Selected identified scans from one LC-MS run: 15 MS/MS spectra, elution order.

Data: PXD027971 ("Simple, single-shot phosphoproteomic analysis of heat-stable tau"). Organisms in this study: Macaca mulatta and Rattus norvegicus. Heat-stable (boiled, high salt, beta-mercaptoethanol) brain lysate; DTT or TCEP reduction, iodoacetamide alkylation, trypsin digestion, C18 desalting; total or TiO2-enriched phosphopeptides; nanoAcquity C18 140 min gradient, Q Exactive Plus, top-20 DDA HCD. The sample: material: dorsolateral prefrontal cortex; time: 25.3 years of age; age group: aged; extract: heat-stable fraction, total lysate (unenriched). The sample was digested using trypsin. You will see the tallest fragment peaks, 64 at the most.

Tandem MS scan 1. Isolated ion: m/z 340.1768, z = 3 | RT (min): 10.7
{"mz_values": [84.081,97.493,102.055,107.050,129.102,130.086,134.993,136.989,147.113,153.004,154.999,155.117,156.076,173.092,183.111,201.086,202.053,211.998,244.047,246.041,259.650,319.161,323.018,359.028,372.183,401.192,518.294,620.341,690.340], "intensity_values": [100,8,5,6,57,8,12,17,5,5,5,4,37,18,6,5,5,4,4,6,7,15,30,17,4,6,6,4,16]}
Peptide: KAEGDAKGDK (probable)
Elemental formula: C41H71N13O17; Calculated mass: 1017.5091 Da; Precursor error: -0.5 ppm; Residues whose order the peaks leave open: K1-E3, G4-D5, A6-K7, G8-D9
Fragment annotation:
84.081	Imm-K-17
102.055	Imm-E
129.102	y1-18
130.086	y1-17
147.113	y1
183.111	b2-17
259.650	y5^2+
319.161	y3
401.192	y8-18^2+
518.294	y5
690.340	y7

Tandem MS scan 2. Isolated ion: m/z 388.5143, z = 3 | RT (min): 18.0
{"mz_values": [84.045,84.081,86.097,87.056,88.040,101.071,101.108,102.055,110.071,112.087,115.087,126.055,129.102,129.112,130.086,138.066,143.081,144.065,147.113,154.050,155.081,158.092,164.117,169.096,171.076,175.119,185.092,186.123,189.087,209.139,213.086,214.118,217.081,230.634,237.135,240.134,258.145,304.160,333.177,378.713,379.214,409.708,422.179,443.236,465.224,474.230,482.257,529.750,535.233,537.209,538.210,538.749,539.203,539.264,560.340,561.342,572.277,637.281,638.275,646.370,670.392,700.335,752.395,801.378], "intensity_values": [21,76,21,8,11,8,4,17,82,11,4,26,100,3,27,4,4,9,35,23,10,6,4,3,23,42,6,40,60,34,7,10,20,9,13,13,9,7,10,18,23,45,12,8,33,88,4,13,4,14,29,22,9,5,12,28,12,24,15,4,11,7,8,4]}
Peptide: SEETQERER (confident)
Elemental formula: C44H74N16O21; Calculated mass: 1162.5214 Da; Precursor error: -0.3 ppm; Residues whose order the peaks leave open: T4-E6
Fragment annotation:
84.045	Imm-E-18
101.071	Imm-Q
102.055	Imm-E
112.087	Imm-R-17
129.112	Imm-R
158.092	y1-17
175.119	y1
189.087	a2
217.081	b2
230.634	y3^2+
304.160	y2
409.708	y6^2+
422.179	b7-17^2+
443.236	y3-17
465.224	y7-18^2+
474.230	y7^2+
529.750	y8-18^2+
538.749	y8^2+
572.277	y4-17
700.335	y5-17
801.378	y6-17

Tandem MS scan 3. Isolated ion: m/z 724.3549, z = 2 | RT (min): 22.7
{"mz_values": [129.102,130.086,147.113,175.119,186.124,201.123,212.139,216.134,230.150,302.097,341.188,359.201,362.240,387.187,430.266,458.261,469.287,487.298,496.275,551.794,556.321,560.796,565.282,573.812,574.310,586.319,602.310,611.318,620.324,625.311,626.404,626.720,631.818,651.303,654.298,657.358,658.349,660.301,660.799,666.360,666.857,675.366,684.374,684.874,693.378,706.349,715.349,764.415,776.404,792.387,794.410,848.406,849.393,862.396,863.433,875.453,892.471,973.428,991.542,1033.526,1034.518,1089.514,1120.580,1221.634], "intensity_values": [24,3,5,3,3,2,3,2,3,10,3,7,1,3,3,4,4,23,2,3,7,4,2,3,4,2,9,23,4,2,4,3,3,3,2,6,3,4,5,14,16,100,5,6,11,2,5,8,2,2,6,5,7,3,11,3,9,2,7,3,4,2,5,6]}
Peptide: KTEVQAHS[+79.9663]PSRK (confident)
Elemental formula: C57H99N20O22P; Calculated mass: 1446.6980 Da; Precursor error: -1.9 ppm; Residues whose order the peaks leave open: P9-R11
Fragment annotation:
129.102	y1-18
130.086	y1-17
147.113	y1
212.139	b2-18
230.150	b2
430.266	a4
458.261	b4
469.287	y4-18
487.298	y4
496.275	y9-98^2+
556.321	y5-98
560.796	y10-98^2+
586.319	b5
602.310	b11-98^2+
611.318	y11-98^2+
651.303	b11^2+
654.298	y5
657.358	b6
660.301	y11^2+
660.799	y11^2+ iso1
675.366	precursor-98^2+
693.378	y6-98
715.349	precursor-18^2+
764.415	y7-98
776.404	b7-18
794.410	b7
862.396	y7
863.433	b8-98
892.471	y8-98
973.428	y8-17
991.542	y9-98
1089.514	y9
1120.580	y10-98
1221.634	y11-98
Apparently also in the isolation window: ADDLGKGGNEESKK [z=2] - b3 302.097, y3 362.240, y5 620.324, y8 848.406, y10 1033.526

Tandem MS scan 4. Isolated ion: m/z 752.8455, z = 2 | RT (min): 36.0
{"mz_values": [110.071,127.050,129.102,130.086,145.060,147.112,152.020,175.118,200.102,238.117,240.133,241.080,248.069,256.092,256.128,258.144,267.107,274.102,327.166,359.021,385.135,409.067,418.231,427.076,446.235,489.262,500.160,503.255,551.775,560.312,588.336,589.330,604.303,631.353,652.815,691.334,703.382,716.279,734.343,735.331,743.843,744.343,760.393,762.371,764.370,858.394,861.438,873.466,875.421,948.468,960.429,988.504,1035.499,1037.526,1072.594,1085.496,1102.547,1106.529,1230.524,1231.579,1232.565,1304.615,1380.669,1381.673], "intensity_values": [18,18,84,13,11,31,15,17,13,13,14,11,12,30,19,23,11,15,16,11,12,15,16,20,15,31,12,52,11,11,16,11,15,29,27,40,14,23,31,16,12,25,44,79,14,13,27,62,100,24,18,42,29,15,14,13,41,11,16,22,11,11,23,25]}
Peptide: GSEENLDEAREQK (confident)
Elemental formula: C59H97N19O27; Calculated mass: 1503.6801 Da; Precursor error: -2.4 ppm; Residues whose order the peaks leave open: G1-S2, R10-E11
Fragment annotation:
127.050	b2-18
129.102	y1-18
130.086	y1-17
145.060	b2
147.112	y1
256.092	b3-18
258.144	y2-17
274.102	b3
385.135	b4-18
500.160	b5-17
551.775	y9^2+
560.312	y4
631.353	y5
743.843	precursor-18^2+
744.343	precursor-17^2+
760.393	y6
858.394	y7-17
875.421	y7
988.504	y8
1102.547	y9
1230.524	b11
1231.579	y10

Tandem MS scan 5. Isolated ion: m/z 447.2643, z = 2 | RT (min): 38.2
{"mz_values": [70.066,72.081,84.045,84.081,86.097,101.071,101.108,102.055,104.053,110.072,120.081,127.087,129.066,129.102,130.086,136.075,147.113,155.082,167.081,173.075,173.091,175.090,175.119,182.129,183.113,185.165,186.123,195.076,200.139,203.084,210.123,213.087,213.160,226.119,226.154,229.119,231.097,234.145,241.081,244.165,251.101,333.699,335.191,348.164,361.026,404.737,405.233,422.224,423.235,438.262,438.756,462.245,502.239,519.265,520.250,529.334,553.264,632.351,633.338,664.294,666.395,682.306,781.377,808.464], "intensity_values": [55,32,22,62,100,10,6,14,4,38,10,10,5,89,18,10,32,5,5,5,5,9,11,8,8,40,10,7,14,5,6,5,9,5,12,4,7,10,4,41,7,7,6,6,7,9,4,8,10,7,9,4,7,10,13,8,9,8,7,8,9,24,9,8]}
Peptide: QVHTALPK (confident)
Elemental formula: C40H68N12O11; Calculated mass: 892.5131 Da; Precursor error: +1.1 ppm; Residues whose order the peaks leave open: Q1-V2, T4-L6
Fragment annotation:
70.066	Imm-P
72.081	Imm-V
84.045	Imm-Q-17
84.081	Imm-K-17
86.097	Imm-L/I
101.071	a1
101.108	Imm-K
110.072	Imm-H
129.102	y1-18
130.086	y1-17
147.113	y1
155.082	internal TA-18
173.091	internal TA
200.139	a2
210.123	b2-18
226.154	y2-18
244.165	y2
333.699	y6^2+
348.164	b3-17
423.235	internal HTAL
438.262	precursor-18^2+
519.265	b5-18
520.250	b5-17
529.334	y5
632.351	b6-18
633.338	b6-17
666.395	y6
Apparently also in the isolation window: IVEMSTSK [z=2] - b2 213.160, y2 234.145, y3 335.191, y4 422.224, y5 553.264, y6 682.306, y7 781.377

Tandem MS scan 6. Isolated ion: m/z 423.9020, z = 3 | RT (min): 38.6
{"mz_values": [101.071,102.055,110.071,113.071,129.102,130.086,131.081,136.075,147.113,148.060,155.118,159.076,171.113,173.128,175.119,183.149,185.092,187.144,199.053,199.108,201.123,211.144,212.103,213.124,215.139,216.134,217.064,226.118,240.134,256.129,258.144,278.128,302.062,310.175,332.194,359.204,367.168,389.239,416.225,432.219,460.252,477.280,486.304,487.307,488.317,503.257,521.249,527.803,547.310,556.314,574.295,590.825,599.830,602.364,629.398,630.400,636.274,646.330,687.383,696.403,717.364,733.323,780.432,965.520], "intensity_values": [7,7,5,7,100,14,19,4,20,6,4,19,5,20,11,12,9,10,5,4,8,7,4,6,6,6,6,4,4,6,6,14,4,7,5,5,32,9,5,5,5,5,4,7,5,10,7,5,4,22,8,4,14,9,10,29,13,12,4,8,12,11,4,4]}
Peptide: ASGTTRPGPLGQK (confident)
Elemental formula: C53H92N18O18; Calculated mass: 1268.6837 Da; Precursor error: +0.4 ppm; Residues whose order the peaks leave open: T5-R6, P7-L10, G11-Q12
Fragment annotation:
101.071	Imm-Q
129.102	y1-18
130.086	y1-17
131.081	a2
147.113	y1
159.076	b2
258.144	y2-17
332.194	y3
359.204	internal TTR
416.225	internal GTTR
477.280	y9^2+
527.803	y10^2+
547.310	y11-18^2+
556.314	y11^2+
574.295	b6
590.825	y12-18^2+
599.830	y12^2+
696.403	y7

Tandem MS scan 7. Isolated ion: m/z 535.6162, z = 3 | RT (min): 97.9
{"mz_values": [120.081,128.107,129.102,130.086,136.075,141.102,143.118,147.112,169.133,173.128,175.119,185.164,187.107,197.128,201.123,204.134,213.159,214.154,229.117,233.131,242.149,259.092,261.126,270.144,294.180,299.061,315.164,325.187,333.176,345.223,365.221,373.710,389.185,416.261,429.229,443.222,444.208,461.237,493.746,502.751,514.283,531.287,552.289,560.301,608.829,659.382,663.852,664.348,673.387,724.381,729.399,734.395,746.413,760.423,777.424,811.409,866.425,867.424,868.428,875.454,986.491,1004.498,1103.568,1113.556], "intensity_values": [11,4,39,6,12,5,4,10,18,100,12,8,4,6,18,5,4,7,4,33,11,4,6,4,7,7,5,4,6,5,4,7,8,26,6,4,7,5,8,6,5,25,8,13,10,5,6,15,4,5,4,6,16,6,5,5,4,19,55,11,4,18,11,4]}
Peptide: M[+15.9949]LQLVEESKDAGIR (confident)
Elemental formula: C67H117N19O24S; Calculated mass: 1603.8240 Da; Precursor error: +1.8 ppm; Residues whose order the peaks leave open: G12-I13
Fragment annotation:
175.119	y1
197.128	b2-64
233.131	a2
242.149	internal AGI
261.126	b2
315.164	internal KDA
325.187	b3-64
345.223	y3
373.710	y7^2+
389.185	b3
416.261	y4
429.229	y8-18^2+
493.746	y9-18^2+
502.751	y9^2+
514.283	precursor-64^3+
531.287	y5
552.289	y10^2+
608.829	y11^2+
659.382	y6
663.852	y12-18^2+
664.348	y12-17^2+
729.399	y13^2+
746.413	y7
875.454	y8
986.491	y9-18
1004.498	y9
1103.568	y10

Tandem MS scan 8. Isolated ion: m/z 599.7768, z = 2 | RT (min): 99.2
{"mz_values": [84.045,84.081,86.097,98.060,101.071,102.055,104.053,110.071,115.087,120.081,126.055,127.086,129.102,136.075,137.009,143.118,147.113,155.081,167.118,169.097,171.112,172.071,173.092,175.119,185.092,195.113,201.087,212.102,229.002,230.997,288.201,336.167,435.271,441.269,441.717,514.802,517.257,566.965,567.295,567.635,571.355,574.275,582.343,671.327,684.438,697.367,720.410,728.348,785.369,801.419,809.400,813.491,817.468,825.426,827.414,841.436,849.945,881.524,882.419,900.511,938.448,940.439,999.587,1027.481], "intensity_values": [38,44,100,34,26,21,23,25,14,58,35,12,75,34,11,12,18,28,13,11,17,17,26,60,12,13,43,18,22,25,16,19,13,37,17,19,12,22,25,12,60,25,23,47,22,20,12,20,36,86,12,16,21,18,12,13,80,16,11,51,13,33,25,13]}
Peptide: GNSDQDFFLR (confident)
Elemental formula: C52H75N15O18; Calculated mass: 1197.5415 Da; Precursor error: -2.0 ppm; Residues whose order the peaks leave open: G1-N2, S3-D4
Fragment annotation:
84.045	Imm-Q-17
86.097	Imm-L/I
101.071	Imm-Q
120.081	Imm-F
172.071	b2
175.119	y1
288.201	y2
435.271	y3
582.343	y4
697.367	y5
825.426	y6
1027.481	y8

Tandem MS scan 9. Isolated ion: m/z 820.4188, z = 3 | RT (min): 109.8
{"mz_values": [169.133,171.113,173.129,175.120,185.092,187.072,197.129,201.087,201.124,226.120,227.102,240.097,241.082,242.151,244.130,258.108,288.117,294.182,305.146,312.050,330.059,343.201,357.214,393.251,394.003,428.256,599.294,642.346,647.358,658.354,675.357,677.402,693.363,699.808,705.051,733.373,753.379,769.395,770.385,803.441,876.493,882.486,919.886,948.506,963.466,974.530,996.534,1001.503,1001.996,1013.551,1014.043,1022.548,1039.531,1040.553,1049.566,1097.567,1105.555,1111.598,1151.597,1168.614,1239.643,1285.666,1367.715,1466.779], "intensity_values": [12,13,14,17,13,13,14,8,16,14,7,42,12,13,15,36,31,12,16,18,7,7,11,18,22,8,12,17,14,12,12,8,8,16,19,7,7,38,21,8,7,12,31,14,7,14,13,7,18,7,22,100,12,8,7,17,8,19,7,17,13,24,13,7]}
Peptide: SAEQPPVVGQVQAATNIGLNNSHK (probable)
Elemental formula: C104H171N33O36; Calculated mass: 2458.2564 Da; Precursor error: -8.9 ppm; Residues whose order the peaks leave open: S1-E3, P5-Q10, G18-L19, N20-K24
Fragment annotation:
226.120	internal AAT-18
244.130	internal AAT
288.117	b3
294.182	internal PPV
393.251	internal PPVV
599.294	y5
675.357	y13-18^2+
769.395	y7
882.486	y8
996.534	y9
1013.551	y20-18^2+
1014.043	y20-17^2+
1022.548	y20^2+
1097.567	y10
1151.597	y11-17
1168.614	y11
1239.643	y12
1367.715	y13
1466.779	y14

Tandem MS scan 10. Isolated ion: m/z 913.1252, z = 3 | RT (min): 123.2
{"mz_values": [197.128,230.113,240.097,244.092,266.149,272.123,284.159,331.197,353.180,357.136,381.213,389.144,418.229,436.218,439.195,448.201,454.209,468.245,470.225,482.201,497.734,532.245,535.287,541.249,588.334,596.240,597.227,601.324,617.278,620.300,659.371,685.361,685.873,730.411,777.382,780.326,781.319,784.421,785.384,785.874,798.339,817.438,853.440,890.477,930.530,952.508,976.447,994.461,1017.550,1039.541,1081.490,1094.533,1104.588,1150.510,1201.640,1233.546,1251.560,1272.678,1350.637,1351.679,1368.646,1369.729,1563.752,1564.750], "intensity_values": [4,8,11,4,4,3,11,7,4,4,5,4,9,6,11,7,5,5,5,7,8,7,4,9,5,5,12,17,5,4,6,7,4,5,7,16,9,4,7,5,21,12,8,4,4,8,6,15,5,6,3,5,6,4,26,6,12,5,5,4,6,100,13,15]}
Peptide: QPSWDPSPVSSTVPAPSSLSAAAVSPSK (confident)
Elemental formula: C120H189N31O42; Calculated mass: 2736.3606 Da; Precursor error: -2.5 ppm; Residues whose order the peaks leave open: Q1-S7, P8-V9, S11-V13, A23-V24, P26-K28
Fragment annotation:
197.128	internal PV
230.113	internal SAA
266.149	internal PAP
272.123	internal PSS
284.159	internal SPV
331.197	y3
353.180	internal PAPS
381.213	internal PSPV
389.144	internal SWD
418.229	y4
468.245	internal PSPVS
482.201	b4-17
588.334	y6
596.240	b5-18
597.227	b5-17
601.324	y13^2+
659.371	y7
730.411	y8
780.326	b7-18
781.319	b7-17
798.339	b7
817.438	y9
930.530	y10
976.447	b9-18
994.461	b9
1017.550	y11
1081.490	b10
1104.588	y12
1150.510	b11-18
1201.640	y13
1251.560	b12-18
1272.678	y14
1350.637	b13-18
1368.646	b13
1369.729	y15

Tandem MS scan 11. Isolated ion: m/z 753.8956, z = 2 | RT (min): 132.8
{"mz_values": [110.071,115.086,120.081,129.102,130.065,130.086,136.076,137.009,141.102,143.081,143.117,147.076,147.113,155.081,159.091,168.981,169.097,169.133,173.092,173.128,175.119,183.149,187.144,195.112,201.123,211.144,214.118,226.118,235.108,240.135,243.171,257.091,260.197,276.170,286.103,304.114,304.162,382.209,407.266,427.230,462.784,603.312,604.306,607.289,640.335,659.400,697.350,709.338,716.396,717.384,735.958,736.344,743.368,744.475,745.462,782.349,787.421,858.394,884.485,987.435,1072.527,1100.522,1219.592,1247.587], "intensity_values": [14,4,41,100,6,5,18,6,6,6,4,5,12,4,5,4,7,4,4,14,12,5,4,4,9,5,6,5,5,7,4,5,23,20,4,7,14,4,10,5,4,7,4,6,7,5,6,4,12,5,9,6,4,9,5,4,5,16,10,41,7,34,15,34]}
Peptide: TLRDQEDEIFKL (probable)
Elemental formula: C66H107N17O23; Calculated mass: 1505.7726 Da; Precursor error: +2.7 ppm; Residues whose order the peaks leave open: T1-E6, K11-L12
Fragment annotation:
120.081	Imm-F
187.144	a2
243.171	y2-17
260.197	y2
407.266	y3
743.368	b6
858.394	b7
987.435	b8
1072.527	a9
1100.522	b9
1219.592	a10
1247.587	b10

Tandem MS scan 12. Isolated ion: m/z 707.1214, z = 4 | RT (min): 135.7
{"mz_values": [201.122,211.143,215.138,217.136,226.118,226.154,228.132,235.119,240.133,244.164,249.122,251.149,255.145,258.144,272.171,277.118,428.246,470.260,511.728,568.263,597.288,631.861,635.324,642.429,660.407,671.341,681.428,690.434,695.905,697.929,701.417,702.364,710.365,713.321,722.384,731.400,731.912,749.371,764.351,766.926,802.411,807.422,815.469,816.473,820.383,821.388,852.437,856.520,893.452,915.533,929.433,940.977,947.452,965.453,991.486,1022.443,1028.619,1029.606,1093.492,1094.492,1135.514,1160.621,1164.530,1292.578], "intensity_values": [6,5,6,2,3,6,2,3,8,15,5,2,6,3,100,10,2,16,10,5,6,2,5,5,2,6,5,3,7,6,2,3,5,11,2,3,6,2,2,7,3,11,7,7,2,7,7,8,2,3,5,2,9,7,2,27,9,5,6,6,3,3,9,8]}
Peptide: KPLLQSFTLPHQAAPPDTGPGERDPR (probable)
Elemental formula: C125H197N37O38; Calculated mass: 2824.4620 Da; Precursor error: -2.0 ppm; Residues whose order the peaks leave open: K1-P2, L3-Q5, S6-F7, P10-H11, P16-D24, P25-R26
Fragment annotation:
226.154	b2
240.133	internal AAP
255.145	y2-17
272.171	y2
631.861	b11^2+
671.341	y19^3+
695.905	b12^2+
731.400	b13^2+
749.371	y21^3+
766.926	b14^2+
815.469	b15^2+
915.533	b8
947.452	y18-17^2+
1028.619	b9

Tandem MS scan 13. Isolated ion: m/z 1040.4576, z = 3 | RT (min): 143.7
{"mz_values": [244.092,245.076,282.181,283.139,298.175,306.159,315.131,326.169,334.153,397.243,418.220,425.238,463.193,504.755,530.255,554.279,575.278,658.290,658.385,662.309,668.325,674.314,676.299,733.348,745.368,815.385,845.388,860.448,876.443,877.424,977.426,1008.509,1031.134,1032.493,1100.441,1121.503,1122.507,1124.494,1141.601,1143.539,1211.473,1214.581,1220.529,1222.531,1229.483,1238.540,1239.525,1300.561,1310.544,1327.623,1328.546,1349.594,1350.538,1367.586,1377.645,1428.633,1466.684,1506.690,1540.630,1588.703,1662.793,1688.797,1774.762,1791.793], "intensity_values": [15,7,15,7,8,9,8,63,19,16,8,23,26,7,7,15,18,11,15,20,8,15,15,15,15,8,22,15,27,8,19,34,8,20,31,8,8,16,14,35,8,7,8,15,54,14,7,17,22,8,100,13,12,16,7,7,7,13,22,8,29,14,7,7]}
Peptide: APLATGEDDDDEVPDLVENFDEASKNEAN (probable)
Elemental formula: C129H195N33O57; Calculated mass: 3118.3375 Da; Precursor error: +4.3 ppm; Residues whose order the peaks leave open: A1-L3, A4-D11, P14-D15, L16-V17, D21-E22, K25-N29
Fragment annotation:
282.181	b3
315.131	y3-18
326.169	internal EVP
425.238	internal VPDL
554.279	internal PDLVE
575.278	y5
662.309	y6
668.325	internal PDLVEN
733.348	y7
977.426	y9
1100.441	b11
1124.494	y10
1211.473	b12-18
1220.529	y11-18
1229.483	b12
1238.540	y11
1300.561	a13
1310.544	b13-18
1328.546	b13
1350.538	y12-17
1367.586	y12
1540.630	b15
1774.762	y16-17
1791.793	y16

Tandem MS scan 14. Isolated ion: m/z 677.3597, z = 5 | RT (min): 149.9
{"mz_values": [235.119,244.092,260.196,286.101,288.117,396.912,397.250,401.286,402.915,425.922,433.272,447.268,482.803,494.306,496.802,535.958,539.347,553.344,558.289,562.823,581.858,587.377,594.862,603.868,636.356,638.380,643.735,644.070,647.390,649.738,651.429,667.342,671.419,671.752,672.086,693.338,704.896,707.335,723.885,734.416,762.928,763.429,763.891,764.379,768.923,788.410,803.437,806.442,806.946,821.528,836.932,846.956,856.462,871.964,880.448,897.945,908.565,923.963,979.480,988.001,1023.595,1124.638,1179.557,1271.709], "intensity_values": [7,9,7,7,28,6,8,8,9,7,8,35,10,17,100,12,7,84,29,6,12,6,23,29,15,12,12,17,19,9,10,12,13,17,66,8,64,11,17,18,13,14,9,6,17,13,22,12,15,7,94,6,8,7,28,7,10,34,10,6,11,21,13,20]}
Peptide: RRPTPATLVLTSDQSSPEIDEDRIPNPHLK (confident)
Elemental formula: C145H240N44O49; Calculated mass: 3381.7641 Da; Precursor error: -0.6 ppm; Residues whose order the peaks leave open: R1-L8, D20-N26, L29-K30
Fragment annotation:
235.119	internal PH
244.092	internal DQ
260.196	y2
397.250	y3
402.915	b11^3+
447.268	b8^2+
494.306	y4
496.802	b9^2+
553.344	b10^2+
558.289	y14^3+
594.862	b11-18^2+
603.868	b11^2+
638.380	b12-18^2+
647.390	b12^2+
667.342	y11^2+
704.896	b13^2+
723.885	y12^2+
768.923	b14^2+
788.410	y13^2+
803.437	b15-18^2+
836.932	y14^2+
846.956	b16-18^2+
880.448	y15^2+
923.963	y16^2+
979.480	y17-17^2+
988.001	y17^2+

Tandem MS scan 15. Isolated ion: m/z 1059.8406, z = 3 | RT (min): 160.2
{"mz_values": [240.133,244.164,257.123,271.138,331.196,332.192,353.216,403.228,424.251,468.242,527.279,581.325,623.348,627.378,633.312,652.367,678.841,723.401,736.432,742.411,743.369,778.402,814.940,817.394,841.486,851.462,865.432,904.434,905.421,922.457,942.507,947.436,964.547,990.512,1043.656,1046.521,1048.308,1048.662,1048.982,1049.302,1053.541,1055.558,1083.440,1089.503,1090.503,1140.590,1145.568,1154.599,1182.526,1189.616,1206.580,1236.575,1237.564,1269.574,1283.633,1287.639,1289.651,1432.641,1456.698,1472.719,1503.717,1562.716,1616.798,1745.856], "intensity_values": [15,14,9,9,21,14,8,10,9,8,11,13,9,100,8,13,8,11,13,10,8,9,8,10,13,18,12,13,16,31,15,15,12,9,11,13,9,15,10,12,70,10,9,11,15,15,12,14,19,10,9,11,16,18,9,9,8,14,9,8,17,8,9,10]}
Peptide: TPLVDRDLTEFSELEYSEMGSSFNVSPK (probable)
Elemental formula: C139H213N33O50S; Calculated mass: 3176.4860 Da; Precursor error: +4.4 ppm; Residues whose order the peaks leave open: T1-E10, S12-E13, E18-M19, S22-V25, P27-K28
Fragment annotation:
244.164	y2
331.196	y3
527.279	y5-17
678.841	b12-18^2+
743.369	b13-18^2+
778.402	y7
865.432	y8
904.434	y9-18
905.421	y9-17
922.457	y9
1140.590	b10
1182.526	y11
1269.574	y12
1287.639	b11
1432.641	y13
1503.717	b13
1616.798	b14
1745.856	b15